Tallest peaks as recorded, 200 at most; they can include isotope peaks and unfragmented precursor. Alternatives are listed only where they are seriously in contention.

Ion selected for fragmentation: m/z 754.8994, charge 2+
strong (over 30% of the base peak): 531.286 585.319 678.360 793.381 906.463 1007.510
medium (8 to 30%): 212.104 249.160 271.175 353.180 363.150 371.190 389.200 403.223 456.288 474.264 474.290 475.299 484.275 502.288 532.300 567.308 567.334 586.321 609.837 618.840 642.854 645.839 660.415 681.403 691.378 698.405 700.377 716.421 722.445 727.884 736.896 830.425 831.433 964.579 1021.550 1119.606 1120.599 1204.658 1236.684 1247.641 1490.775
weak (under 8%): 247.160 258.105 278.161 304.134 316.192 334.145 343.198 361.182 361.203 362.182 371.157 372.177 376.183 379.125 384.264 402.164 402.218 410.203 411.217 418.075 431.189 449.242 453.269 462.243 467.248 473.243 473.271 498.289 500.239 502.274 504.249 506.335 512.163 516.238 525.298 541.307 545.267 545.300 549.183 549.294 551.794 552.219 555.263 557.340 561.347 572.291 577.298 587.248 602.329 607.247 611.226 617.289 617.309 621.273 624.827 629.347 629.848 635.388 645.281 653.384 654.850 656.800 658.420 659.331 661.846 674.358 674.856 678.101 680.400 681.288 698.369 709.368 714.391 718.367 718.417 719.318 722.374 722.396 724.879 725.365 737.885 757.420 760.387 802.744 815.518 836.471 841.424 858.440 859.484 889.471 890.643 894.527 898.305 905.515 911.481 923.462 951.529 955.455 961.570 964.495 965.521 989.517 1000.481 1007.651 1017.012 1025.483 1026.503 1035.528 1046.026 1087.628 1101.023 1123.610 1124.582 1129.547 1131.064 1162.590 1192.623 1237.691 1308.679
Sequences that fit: {"LSSTLTLDFGIDAR": "99%"}
Mods: none; Molecular formula: C66H109N17O23; Calculated monoisotopic mass: 1507.7882 Da; Precursor mass error: -2.6 ppm; Bond coverage: 10 of 13; Protein match: TonB-dependent Receptor Plug Domain (SAMN05444388_10978, A0A1M5S0F2); Residues: 500-513; Protein's organism: Flavobacterium johnsoniae; Observed mass: 1507.784 Da; Residues whose order the peaks leave open: S3-T4, D12-R14
Marked peaks: y3 361.182 | b4-H2O 371.190 | internal-LDF 376.183 | b4 389.200 | y4 474.264 | a5 474.290 | b5-H2O 484.275 | b5 502.288 | y5 531.286 | y10-H2O++ 551.794 | b6-H2O 585.319 | b6-H2O isotope 586.321 | y11-H2O++ 602.329 | y12-H2O++ 645.839 | y12++ 654.850 | y6 678.360 | y13++ 698.369 | b7-H2O 698.405 | b7 716.421 | y7 793.381 | b8 831.433 | y8 906.463 | y9-H2O 989.517 | y9 1007.510 | b10 1035.528 | y10 1120.599 | y12 1308.679

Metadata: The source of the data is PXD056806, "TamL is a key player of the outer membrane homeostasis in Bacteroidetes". The sample comes from Flavobacterium johnsoniae. Sample conditions: medium: CYE medium. Enzymatic digestion was performed using trypsin. The instrument used was timsTOF Pro.